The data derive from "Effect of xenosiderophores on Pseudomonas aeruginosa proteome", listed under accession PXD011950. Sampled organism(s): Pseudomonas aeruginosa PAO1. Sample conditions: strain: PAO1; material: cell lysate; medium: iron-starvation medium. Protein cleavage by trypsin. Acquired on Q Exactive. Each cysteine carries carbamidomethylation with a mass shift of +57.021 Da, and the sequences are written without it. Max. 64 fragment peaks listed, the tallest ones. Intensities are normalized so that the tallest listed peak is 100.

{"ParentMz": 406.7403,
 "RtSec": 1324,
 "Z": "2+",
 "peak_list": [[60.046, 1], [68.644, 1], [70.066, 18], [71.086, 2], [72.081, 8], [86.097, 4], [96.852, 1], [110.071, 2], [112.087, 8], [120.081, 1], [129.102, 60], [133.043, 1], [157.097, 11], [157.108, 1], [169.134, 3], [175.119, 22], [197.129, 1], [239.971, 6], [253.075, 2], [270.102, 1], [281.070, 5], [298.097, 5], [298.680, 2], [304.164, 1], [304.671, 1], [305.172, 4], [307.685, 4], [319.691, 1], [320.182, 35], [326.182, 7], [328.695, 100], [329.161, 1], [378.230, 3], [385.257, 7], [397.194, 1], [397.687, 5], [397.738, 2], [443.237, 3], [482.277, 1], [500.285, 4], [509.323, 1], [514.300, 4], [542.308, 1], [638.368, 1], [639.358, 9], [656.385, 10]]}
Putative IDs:
  GVPVRER	95%
Calculated monoisotopic mass: 811.4664 Da
Intensity explained: 81%
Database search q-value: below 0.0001
Interpreted peaks: 70.07 [immonium P], 72.08 [immonium V], 112.09 [immonium R-NH3], 129.10 [a2], 157.10 [b2], 157.11 [y1-H2O], 169.13 [internal VP-CO], 175.12 [y1], 197.13 [internal VP], 304.16 [y2], 319.69 [y5-H2O++], 320.18 [y5-NH3++], 328.70 [y5++], 378.23 [y6++], 397.74 [precursor-H2O++], 443.24 [y3-NH3], 509.32 [b5], 542.31 [y4-NH3], 638.37 [b6], 639.36 [y5-NH3], 656.39 [y5]